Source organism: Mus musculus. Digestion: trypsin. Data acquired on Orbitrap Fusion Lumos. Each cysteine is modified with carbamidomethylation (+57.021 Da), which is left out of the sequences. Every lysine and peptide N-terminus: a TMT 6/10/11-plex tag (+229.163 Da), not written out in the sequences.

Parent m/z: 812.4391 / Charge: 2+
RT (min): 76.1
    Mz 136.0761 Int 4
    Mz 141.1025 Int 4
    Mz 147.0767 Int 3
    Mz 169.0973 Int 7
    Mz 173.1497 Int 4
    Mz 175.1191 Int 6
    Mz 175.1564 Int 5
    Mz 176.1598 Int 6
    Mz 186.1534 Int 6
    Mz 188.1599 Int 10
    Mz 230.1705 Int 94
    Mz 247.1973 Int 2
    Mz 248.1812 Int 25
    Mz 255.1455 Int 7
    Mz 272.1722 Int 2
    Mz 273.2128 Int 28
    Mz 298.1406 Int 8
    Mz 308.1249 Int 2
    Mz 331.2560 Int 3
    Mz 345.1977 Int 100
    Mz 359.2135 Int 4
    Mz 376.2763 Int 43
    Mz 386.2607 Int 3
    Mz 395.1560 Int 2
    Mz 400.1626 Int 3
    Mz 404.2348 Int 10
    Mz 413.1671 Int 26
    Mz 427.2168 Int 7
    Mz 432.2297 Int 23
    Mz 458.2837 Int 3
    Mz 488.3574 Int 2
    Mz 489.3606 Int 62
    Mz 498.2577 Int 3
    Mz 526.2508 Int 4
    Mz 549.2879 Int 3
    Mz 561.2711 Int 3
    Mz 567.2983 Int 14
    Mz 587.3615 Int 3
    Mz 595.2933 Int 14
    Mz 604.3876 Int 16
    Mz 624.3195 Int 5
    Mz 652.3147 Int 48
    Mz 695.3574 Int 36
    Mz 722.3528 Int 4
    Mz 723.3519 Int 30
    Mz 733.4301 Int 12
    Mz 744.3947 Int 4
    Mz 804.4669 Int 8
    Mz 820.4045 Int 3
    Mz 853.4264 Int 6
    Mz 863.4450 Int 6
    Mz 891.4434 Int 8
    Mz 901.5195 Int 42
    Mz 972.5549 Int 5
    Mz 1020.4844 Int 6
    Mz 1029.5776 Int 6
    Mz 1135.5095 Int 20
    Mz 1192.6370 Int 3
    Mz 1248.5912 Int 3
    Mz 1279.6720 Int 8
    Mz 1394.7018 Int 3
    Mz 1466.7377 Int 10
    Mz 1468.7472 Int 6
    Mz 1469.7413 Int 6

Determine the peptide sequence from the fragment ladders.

At charge 2+, a precursor m/z of 812.4391 gives a neutral mass of 1622.864 Da.

Take water plus a proton (19.018) as the start and read the y series from the C-terminus:
y1 376.2763: +357.2585 = K(+229.16)
y2 489.3606: +113.0843 = L/I
y3 604.3876: +115.0270 = D
y4 733.4301: +129.0425 = E
y5 804.4669: +71.0368 = A
y6 901.5195: +97.0526 = P
y7 972.5549: +71.0354 = A
y8 1029.5776: +57.0227 = G
y9 1192.6370: +163.0594 = Y
y10 1279.6720: +87.0350 = S
MH+ - last y ion: 344.20 = possibly D, after taking off the terminal +229.16

From the N-terminus, the b series, with one proton (1.007) as its origin:
b1 345.1977: +344.1904 = possibly D, after taking off the terminal +229.16
b2 432.2297: +87.0320 = S
b3 595.2933: +163.0636 = Y
b4 652.3147: +57.0214 = G
b5 723.3519: +71.0372 = A
b6 820.4045: +97.0526 = P
b7 891.4434: +71.0389 = A
b8 1020.4844: +129.0410 = E
b9 1135.5095: +115.0251 = D
b10 1248.5912: +113.0817 = L/I
MH+ minus water minus the last b ion: 357.27 = K(+229.16)

Together the steps give (344.1904 Da)SYGAPAEDLK, with each open stretch written as its mass. Each L may be isoleucine.

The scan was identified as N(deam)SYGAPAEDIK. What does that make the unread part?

344.1904 = (tmt)-N(deam) (calculated 344.190)
Total: 1622.856 Da calculated, 1622.864 Da from the precursor.

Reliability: 99%
Peaks accounted for:
136.0761 → imm(Y)
141.1025 → internal AP-CO
169.0973 → internal AP
230.1705 → tag ion
298.1406 → internal PAE
308.1249 → internal SYG
345.1977 → b1
376.2763 → y1
404.2348 → a2
413.1671 → internal PAED
432.2297 → b2
489.3606 → y2
526.2508 → internal PAEDI
567.2983 → a3
587.3615 → y3-NH3
595.2933 → b3
604.3876 → y3
624.3195 → a4
652.3147 → b4
695.3574 → a5
723.3519 → b5
733.4301 → y4
804.4669 → y5
820.4045 → b6
863.4450 → a7
891.4434 → b7
901.5195 → y6
972.5549 → y7
1020.4844 → b8
1029.5776 → y8
1135.5095 → b9
1192.6370 → y9
1248.5912 → b10
1279.6720 → y10